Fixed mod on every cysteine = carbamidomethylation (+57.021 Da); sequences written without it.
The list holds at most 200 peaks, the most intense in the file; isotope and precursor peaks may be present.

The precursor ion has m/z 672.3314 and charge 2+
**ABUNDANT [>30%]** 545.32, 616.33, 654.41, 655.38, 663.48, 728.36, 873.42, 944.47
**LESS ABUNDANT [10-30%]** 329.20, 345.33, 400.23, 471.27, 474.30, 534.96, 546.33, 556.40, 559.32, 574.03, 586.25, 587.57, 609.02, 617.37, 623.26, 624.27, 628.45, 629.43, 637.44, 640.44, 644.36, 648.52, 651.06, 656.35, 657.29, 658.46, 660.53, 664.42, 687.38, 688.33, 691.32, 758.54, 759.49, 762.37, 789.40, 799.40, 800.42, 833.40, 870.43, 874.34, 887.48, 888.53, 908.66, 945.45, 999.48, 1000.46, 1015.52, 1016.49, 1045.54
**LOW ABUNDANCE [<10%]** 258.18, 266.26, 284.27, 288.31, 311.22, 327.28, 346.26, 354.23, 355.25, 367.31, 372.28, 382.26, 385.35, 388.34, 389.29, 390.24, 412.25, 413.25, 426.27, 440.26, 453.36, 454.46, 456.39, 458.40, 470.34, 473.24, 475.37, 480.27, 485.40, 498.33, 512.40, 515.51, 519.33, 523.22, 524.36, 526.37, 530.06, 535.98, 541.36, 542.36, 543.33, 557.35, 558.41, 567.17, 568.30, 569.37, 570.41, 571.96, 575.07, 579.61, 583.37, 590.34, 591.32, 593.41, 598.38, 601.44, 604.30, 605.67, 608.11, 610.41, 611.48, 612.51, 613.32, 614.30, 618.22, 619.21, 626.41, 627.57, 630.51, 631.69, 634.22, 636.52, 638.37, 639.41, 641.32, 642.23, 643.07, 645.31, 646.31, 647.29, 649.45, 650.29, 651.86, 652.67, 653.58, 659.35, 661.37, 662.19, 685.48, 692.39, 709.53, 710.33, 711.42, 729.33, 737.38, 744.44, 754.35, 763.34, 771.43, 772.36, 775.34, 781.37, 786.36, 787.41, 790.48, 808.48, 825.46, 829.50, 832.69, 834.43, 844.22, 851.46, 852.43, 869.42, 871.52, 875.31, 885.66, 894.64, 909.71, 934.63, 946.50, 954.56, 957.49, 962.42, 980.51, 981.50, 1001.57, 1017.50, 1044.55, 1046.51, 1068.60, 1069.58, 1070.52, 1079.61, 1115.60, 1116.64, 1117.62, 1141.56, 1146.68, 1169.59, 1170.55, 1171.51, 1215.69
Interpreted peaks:
- y2, 288.31
- y3, 345.33
- y4, 474.30
- y5, 545.32
- y6, 616.33
- y7, 687.38
- y8, 758.54
- y9, 873.42
- y10, 944.47
- y11, 1015.52
- b3, 258.18
- b4, 329.20
- b5, 400.23
- b6, 471.27
- b7, 586.25
- b8, 657.29
- b9, 728.36
- b10, 799.40
- b11, 870.43
- b12, 999.48
- b14, 1169.59
- y3-H2O, 327.28
- y6-H2O, 598.38
- y12-H2O, 1068.60
- b4-H2O, 311.22
- b5-H2O, 382.26
- b7-H2O, 568.30
- b10-H2O, 781.37
- b11-H2O, 852.43
- a5, 372.28
- parent-H2O^2, 663.48
- y4 13C, 475.37
- y5 13C, 546.33
- y6 13C, 617.37
- y7 13C, 688.33
- b9 13C, 729.33
- y8 13C, 759.49
- b10 13C, 800.42
- b11 13C, 871.52
- y9 13C, 874.34
- y10 13C, 945.45
- y11 13C, 1016.49
- b14 13C, 1170.55
Shortlist:
1. ADAAAADAAAAEGLR (confidence 0.99)
Modified residues: none
Theoretical neutral mass: 1342.6477 Da
Backbone bonds with an ion: 12 of 14
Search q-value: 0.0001
Protein match: TATA element modulatory factor 1 TATA binding domain-containing protein (CHLRE_09g400812v5, A0A2K3DF01)
Organism: Chlamydomonas reinhardtii
Order not shown by the fragments: A1-A3

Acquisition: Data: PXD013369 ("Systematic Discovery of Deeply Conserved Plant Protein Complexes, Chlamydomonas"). Biological source: Chlamydomonas reinhardtii. Sample conditions: run type: fraction series; material: whole cells; fraction: 50. Digestion: trypsin. Frag. method: CID. MS2 resolution: low (0.5 m/z tolerance).